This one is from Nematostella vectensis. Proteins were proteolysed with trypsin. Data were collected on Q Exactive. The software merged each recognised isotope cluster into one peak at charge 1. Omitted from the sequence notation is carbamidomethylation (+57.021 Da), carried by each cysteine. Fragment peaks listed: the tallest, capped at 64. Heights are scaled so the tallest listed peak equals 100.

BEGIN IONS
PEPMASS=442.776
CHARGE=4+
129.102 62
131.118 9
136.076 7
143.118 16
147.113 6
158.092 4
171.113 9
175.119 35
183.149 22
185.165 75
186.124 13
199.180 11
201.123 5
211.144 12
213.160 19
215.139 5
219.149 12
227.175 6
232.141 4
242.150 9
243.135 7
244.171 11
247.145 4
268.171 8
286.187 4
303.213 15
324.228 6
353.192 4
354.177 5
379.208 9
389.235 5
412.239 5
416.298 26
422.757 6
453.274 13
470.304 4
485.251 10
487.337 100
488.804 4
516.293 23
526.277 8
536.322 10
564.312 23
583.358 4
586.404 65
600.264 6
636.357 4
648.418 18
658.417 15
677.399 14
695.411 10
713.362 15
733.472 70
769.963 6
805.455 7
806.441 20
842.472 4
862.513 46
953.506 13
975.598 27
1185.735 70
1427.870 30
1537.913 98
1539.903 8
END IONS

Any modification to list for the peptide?
Modifications to report: none.

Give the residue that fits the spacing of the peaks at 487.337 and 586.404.
The distance between the peaks is 99.067, which fits the residue mass of valine (V), 99.068.

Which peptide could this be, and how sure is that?
#1 VLQGGKPILEFVAIKR [99%]

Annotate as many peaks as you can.
143.118 is int. VA-CO, 158.092 is y1-NH3, 171.113 is int. VA, 175.119 is y1, 183.149 is int. PI-CO, 185.165 is a2, 186.124 is int. GK, 199.180 is int. IL-CO, 211.144 is int. PI, 213.160 is b2, 215.139 is int. LE-CO, 219.149 is int. FV-CO, 227.175 is int. IL, 242.150 is int. LQ, 243.135 is int. LE, 244.171 is y4++, 247.145 is int. FV, 286.187 is y2-NH3, 303.213 is y2, 324.228 is int. PIL, 416.298 is y3, 422.757 is y7-H2O++, 453.274 is int. PILE, 470.304 is y4-NH3, 487.337 is y4, 583.358 is b6, 586.404 is y5, 648.418 is y11-H2O++, 733.472 is y6, 769.963 is y14-NH3++, 862.513 is y7, 975.598 is y8, 1185.735 is y10, 1427.870 is y13, 1537.913 is y14-H2O